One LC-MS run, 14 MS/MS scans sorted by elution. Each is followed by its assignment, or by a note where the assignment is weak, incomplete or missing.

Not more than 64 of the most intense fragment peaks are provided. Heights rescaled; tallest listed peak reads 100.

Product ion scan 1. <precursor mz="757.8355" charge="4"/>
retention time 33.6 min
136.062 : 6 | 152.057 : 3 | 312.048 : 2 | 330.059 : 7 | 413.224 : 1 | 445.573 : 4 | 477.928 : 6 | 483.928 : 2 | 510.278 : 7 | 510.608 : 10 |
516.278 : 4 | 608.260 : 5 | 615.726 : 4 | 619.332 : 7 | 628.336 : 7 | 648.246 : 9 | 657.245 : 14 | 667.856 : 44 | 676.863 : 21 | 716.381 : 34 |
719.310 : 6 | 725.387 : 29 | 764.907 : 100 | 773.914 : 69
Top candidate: [Gln->pyro-Glu]-QRS[Phospho]HSGTS[Phospho]PDNTAPPPPPPRPQPSHSR (confidence 20%) or [Gln->pyro-Glu]-QRSHS[Phospho]GTS[Phospho]PDNTAPPPPPPRPQPSHSR (confidence 15%) or [Gln->pyro-Glu]-QRSHSGT[Phospho]S[Phospho]PDNTAPPPPPPRPQPSHSR (confidence 5%)
Peak labels for the leading candidate: {"y13 3+": 483.928, "y14 3+": 516.278, "y11-H2O 2+": 619.332, "y11 2+": 628.336, "b12-H3PO4 2+": 657.245, "y12-H2O 2+": 667.856, "y12 2+": 676.863, "y13-H2O 2+": 716.381, "y13 2+": 725.387, "y14-H2O 2+": 764.907, "y14 2+": 773.914}

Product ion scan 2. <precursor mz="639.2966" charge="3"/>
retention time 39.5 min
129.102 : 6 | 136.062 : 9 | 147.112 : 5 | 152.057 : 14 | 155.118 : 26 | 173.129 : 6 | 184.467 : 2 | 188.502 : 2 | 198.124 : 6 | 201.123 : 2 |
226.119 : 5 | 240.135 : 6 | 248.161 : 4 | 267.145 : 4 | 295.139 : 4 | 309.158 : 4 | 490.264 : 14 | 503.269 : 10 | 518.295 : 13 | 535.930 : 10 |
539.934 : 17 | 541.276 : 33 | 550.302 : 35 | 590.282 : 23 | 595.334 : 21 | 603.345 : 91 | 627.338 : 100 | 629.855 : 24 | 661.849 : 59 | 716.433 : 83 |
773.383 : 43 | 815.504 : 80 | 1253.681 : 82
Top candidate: ISS[Phospho]KS[Phospho]PGHM[Oxidation]VILNQTK (confidence 80%) or IS[Phospho]SKS[Phospho]PGHM[Oxidation]VILNQTK (confidence 20%)
Organism: Mus musculus
Peak labels for the leading candidate: {"y1-H2O": 129.102, "y1": 147.112, "a2": 173.129, "b2": 201.123, "y2": 248.161, "y4": 490.264, "y9 2+": 550.302, "y5": 603.345, "y11 2+": 627.338, "y12-H3PO4 2+": 661.849, "y6": 716.433, "y7": 815.504, "y11": 1253.681}

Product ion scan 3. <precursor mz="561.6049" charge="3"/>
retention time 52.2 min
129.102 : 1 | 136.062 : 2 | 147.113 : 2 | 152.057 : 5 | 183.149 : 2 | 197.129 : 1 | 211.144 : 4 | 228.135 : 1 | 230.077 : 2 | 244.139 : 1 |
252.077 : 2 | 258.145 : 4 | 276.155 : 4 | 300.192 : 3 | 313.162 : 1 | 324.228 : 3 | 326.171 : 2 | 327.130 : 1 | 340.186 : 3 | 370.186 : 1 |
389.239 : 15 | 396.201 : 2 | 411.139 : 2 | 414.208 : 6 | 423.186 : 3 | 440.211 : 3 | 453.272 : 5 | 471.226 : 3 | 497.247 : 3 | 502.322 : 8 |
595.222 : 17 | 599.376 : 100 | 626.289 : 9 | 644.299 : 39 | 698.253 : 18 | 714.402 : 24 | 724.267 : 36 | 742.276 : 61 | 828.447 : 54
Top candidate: SRS[Phospho]TTELNDPLIEK (confidence 95%)
Chemical formula: C67H116N19O29P
Error: +0.3 ppm
Organism: Mus musculus
Peak labels: {"y1-H2O": 129.102, "y1": 147.113, "int PL-CO": 183.149, "int PL": 211.144, "int LN": 228.135, "int ND": 230.077, "b2": 244.139, "y2-H2O": 258.145, "y2": 276.155, "y5 2+": 300.192, "b3-H3PO4": 313.162, "int PLI": 324.228, "int DPL": 326.171, "int NDP": 327.130, "y3": 389.239, "b3": 411.139, "b4-H3PO4": 414.208, "int LNDP": 440.211, "int PLIE": 453.272, "y4": 502.322, "b5-H2O": 595.222, "y5": 599.376, "b6-H3PO4": 644.299, "y6": 714.402, "b6-H2O": 724.267, "b6": 742.276, "y7": 828.447}

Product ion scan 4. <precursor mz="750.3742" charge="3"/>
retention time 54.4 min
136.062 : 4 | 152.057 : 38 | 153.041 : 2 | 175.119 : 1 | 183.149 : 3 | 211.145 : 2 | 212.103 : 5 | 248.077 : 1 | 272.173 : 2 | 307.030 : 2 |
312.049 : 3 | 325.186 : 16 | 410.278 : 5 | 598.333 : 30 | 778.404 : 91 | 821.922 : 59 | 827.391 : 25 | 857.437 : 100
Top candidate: LPNLASPSAEGPPRPS[Phospho]PGTAPR (confidence 80%) or LPNLASPS[Phospho]AEGPPRPSPGTAPR (confidence 10%)
Organism: Mus musculus
Peak labels for the leading candidate: {"y1": 175.119, "a2": 183.149, "b2": 211.145, "int PN": 212.103, "y2": 272.173, "b3": 325.186, "y6": 598.333, "y16-H3PO4 2+": 778.404, "y17-H3PO4 2+": 821.922, "y16 2+": 827.391, "y18-H3PO4 2+": 857.437}

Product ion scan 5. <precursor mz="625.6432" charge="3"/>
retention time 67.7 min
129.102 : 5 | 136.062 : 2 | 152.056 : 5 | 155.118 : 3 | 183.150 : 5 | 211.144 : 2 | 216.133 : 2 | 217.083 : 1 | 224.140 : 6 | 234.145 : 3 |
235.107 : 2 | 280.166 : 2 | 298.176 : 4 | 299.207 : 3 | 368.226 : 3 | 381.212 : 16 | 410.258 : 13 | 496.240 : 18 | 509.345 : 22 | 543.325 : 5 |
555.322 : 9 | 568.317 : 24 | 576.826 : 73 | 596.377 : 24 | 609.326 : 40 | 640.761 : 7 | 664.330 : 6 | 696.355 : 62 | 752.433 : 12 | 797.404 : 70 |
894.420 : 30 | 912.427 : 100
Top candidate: KVAPLSS[Phospho]SLDTSLDFSK (confidence 55%) or KVAPLSSS[Phospho]LDTSLDFSK (confidence 40%)
Organism: Mus musculus
Peak labels for the leading candidate: {"y1-H2O": 129.102, "b2-NH3": 211.144, "y2-H2O": 216.133, "int DT": 217.083, "y2": 234.145, "int FS": 235.107, "int PLS-H2O": 280.166, "int PLS": 298.176, "b3": 299.207, "y3": 381.212, "y4": 496.240, "b5": 509.345, "b6": 596.377, "y5": 609.326, "y6": 696.355, "b8-H3PO4": 752.433, "y7": 797.404, "y8-H2O": 894.420, "y8": 912.427}

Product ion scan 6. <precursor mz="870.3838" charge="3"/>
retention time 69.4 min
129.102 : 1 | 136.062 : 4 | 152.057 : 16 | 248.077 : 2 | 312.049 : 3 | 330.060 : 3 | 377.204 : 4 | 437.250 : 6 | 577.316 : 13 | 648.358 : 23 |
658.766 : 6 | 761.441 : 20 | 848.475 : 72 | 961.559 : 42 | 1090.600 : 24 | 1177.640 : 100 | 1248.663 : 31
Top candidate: SSKGS[Phospho]PTGSS[Phospho]PNNASELSLASLTEK (confidence 35%) or SSKGS[Phospho]PTGS[Phospho]SPNNASELSLASLTEK (confidence 10%) or SS[Phospho]KGSPTGSS[Phospho]PNNASELSLASLTEK (confidence 10%) or SS[Phospho]KGS[Phospho]PTGSSPNNASELSLASLTEK (confidence 5%)
Peak labels for the leading candidate: {"y1-H2O": 129.102, "y3": 377.204, "y5": 577.316, "y6": 648.358, "y7": 761.441, "y8": 848.475, "y9": 961.559, "y10": 1090.600, "y11": 1177.640, "y12": 1248.663}

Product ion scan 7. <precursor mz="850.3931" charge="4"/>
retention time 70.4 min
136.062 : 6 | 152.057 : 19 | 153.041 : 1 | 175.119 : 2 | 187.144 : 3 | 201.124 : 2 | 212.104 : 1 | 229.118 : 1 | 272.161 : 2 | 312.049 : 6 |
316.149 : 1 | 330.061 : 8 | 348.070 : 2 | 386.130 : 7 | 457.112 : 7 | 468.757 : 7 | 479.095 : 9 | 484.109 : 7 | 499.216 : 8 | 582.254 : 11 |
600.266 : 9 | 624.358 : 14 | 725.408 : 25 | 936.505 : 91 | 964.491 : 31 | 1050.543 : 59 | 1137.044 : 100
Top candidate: S[Phospho]NSDITISDIDTEDVLDQHAVNPNTGAALHR (confidence 45%) or SNS[Phospho]DITISDIDTEDVLDQHAVNPNTGAALHR (confidence 40%)
Organism: Mus musculus
Peak labels for the leading candidate: {"y1": 175.119, "int IS": 201.124, "int NP": 212.104, "int DI": 229.118, "int SDI": 316.149, "b4-H3PO4": 386.130, "y9 2+": 468.757, "b4": 484.109, "b5-H3PO4": 499.216, "b6-H3PO4": 600.266, "y6": 624.358, "y7": 725.408, "y9": 936.505, "y18 2+": 964.491, "y10": 1050.543, "y21 2+": 1137.044}

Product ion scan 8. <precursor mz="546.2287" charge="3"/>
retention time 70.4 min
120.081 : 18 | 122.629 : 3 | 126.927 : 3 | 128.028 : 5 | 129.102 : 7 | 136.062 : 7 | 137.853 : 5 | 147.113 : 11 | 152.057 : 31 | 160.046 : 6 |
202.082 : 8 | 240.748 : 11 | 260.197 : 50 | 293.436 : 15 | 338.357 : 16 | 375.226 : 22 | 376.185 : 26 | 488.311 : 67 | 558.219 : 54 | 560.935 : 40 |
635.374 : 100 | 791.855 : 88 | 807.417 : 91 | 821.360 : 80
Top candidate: SNS[Phospho]SEASSGDFLDLK (confidence 40%) or SNSS[Phospho]EASSGDFLDLK (confidence 30%) or S[Phospho]NSSEASSGDFLDLK (confidence 15%) or SNSSEAS[Phospho]SGDFLDLK (confidence 5%)
Organism: Mus musculus
Peak labels for the leading candidate: {"imm F": 120.081, "y1-H2O": 129.102, "y1": 147.113, "b2": 202.082, "y2": 260.197, "y3": 375.226, "int DFL": 376.185, "y4": 488.311, "b6-H3PO4": 558.219, "y5": 635.374, "y7": 807.417}

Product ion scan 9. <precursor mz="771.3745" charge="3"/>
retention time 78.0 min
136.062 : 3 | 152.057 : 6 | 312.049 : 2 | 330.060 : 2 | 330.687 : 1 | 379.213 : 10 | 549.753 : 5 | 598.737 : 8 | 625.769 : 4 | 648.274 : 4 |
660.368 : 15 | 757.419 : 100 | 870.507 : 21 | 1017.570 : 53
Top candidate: S[Phospho]QSFSHSIQNVFLPPSSITR (confidence 30%) or SQS[Phospho]FSHSIQNVFLPPSSITR (confidence 25%) or SQSFSHS[Phospho]IQNVFLPPSSITR (confidence 20%) or SQSFS[Phospho]HSIQNVFLPPSSITR (confidence 15%)
Organism: Mus musculus
Peak labels for the leading candidate: {"y6 2+": 330.687, "y7 2+": 379.213, "b10-H3PO4 2+": 549.753, "b10 2+": 598.737, "b11 2+": 648.274, "y6": 660.368, "y7": 757.419, "y8": 870.507, "y9": 1017.570}

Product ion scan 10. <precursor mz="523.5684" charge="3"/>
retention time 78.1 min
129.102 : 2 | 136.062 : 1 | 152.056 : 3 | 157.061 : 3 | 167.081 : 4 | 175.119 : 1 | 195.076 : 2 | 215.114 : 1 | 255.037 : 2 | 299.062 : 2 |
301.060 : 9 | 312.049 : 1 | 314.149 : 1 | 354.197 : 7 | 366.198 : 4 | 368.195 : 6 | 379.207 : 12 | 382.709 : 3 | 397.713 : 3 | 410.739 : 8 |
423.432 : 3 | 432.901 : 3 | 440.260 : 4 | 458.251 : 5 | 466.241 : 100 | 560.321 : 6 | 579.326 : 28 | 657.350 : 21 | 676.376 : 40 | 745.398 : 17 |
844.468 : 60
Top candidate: SS[Phospho]PFKVS[Phospho]PLSFGR (confidence 70%) or S[Phospho]SPFKVS[Phospho]PLSFGR (confidence 25%)
Organism: Mus musculus
Peak labels for the leading candidate: {"b2-H3PO4": 157.061, "y1": 175.119, "y2-NH3": 215.114, "b2": 255.037, "y3": 379.207, "y4": 466.241, "y10-H3PO4 2+": 560.321, "y5": 579.326, "y6": 676.376, "y7-H3PO4": 745.398, "y8-H3PO4": 844.468}

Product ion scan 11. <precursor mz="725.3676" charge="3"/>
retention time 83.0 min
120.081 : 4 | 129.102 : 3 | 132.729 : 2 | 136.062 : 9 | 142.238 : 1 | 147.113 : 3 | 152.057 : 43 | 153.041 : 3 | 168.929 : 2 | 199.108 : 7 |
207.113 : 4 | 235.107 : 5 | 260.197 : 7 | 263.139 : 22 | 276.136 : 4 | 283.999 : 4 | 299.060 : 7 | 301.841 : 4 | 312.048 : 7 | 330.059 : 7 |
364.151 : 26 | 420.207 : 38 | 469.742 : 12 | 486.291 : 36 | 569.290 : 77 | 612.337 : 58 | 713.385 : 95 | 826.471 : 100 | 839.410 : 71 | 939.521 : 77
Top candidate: TPFQVEHVAQLLTGS[Phospho]PELK (confidence 98%)
Chemical formula: C95H153N24O32P
Error: -0.5 ppm
Organism: Mus musculus
Peak labels: {"imm F": 120.081, "y1-H2O": 129.102, "y1": 147.113, "b2": 199.108, "y2": 260.197, "int FQ": 276.136, "b7 2+": 420.207, "b8 2+": 469.742, "y4": 486.291, "b10 2+": 569.290, "y6-H3PO4": 612.337, "y7-H3PO4": 713.385, "y8-H3PO4": 826.471, "b7": 839.410, "y17-H3PO4 2+": 939.521}

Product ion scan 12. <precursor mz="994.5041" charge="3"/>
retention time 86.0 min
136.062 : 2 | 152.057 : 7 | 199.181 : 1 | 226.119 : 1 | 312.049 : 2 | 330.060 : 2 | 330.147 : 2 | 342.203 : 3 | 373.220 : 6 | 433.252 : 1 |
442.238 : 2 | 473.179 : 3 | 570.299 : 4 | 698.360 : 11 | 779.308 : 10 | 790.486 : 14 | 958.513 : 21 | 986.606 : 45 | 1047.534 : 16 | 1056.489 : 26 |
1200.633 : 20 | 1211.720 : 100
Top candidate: LLDLVVHPVPQPSQC[Carbamidomethyl]LEFIQQS[Phospho]PTR (confidence 90%)
Chemical formula: C130H210N35O41PS
Error: +0.8 ppm
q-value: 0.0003
Organism: Mus musculus
Peak labels: {"a2": 199.181, "int PQ": 226.119, "b3": 342.203, "y3": 373.220, "y4-H3PO4": 442.238, "int PSQC[Carbamidomethyl]": 473.179, "y5-H3PO4": 570.299, "y6-H3PO4": 698.360, "y6-NH3": 779.308, "b7": 790.486, "y8-H3PO4": 958.513, "b9": 986.606, "y18-H3PO4 2+": 1047.534, "y8": 1056.489, "y10-H3PO4": 1200.633, "b11": 1211.720}

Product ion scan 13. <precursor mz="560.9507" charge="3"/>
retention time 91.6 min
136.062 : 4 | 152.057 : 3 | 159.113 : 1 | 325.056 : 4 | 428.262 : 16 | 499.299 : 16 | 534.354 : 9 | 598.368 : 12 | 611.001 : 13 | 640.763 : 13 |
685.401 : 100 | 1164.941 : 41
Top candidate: S[Phospho]LSELC[Carbamidomethyl]LISVAPGVR (confidence 45%) or SLS[Phospho]ELC[Carbamidomethyl]LISVAPGVR (confidence 45%)
Organism: Mus musculus
Peak labels for the leading candidate: {"y4": 428.262, "y5": 499.299, "y6": 598.368, "y7": 685.401}

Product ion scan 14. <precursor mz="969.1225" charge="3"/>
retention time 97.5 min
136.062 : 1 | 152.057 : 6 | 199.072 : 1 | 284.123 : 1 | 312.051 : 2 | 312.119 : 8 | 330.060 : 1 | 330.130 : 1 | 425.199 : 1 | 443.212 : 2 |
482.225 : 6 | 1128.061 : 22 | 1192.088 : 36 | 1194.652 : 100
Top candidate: [Acetyl]-AS[Phospho]ELGAGDDGSSTELAKPLYLQYLER (confidence 55%)
Peak labels: {"b3-H3PO4": 312.119, "b4-H3PO4": 425.199, "b5-H3PO4": 482.225, "y20 2+": 1128.061, "y22 2+": 1192.088, "y9": 1194.652}

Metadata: Sample from Mus musculus. The study asks how beta3-integrin on mural cells (pericytes) controls paracrine crosstalk with tumor cells. Phosphoproteomes were compared between wild-type and beta3-integrin-null pericytes, and between B16F0 melanoma cells treated for 24 hours with conditioned medium from wild-type or beta3-integrin-null pericytes. Sample conditions: extract: TiO2 phosphopeptide enrichment. The digestion used trypsin. The instrument was Q Exactive Plus.